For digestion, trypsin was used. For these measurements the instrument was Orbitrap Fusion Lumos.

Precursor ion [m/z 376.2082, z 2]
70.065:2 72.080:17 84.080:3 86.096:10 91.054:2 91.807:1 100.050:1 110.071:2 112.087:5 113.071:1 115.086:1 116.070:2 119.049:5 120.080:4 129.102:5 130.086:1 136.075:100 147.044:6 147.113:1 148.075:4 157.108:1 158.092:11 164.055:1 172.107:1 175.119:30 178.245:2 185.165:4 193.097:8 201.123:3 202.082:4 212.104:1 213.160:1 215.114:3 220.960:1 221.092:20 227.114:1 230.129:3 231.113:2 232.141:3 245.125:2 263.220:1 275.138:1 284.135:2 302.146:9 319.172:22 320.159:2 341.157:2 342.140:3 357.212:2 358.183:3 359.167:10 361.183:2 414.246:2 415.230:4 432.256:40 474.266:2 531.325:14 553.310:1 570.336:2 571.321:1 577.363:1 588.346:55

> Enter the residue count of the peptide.
Residue count: 7.

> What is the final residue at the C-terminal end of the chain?
Arginine (R).

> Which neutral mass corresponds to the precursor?
With 1.00728 as the proton mass, (m/z − 1.00728) × 2 = 750.402 Da.

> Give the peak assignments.
175.119: y1; 232.141: y2; 319.172: y3; 432.256: y4; 531.325: y5; 588.346: y6; 221.092: b2; 320.159: b3; 157.108: y1-H2O; 158.092: y1-NH3; 215.114: y2-NH3; 414.246: y4-H2O; 570.336: y6-H2O; 571.321: y6-NH3; 302.146: b3-H2O; 415.230: b4-H2O; 193.097: a2; 185.165: internal VL-CO; 201.123: internal LS; 213.160: internal VL; 357.212: internal GVLS; 72.080: imm. V; 86.096: imm. L/I; 112.087: imm. R-NH3; 136.075: imm. Y

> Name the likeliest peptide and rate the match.
1) YGVLSGR (secure)

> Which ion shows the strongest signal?
At m/z 136.075: imm. Y, corresponding to the immonium ion of tyrosine.

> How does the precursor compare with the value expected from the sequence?
Expected m/z 376.2085; deviation -0.8 ppm.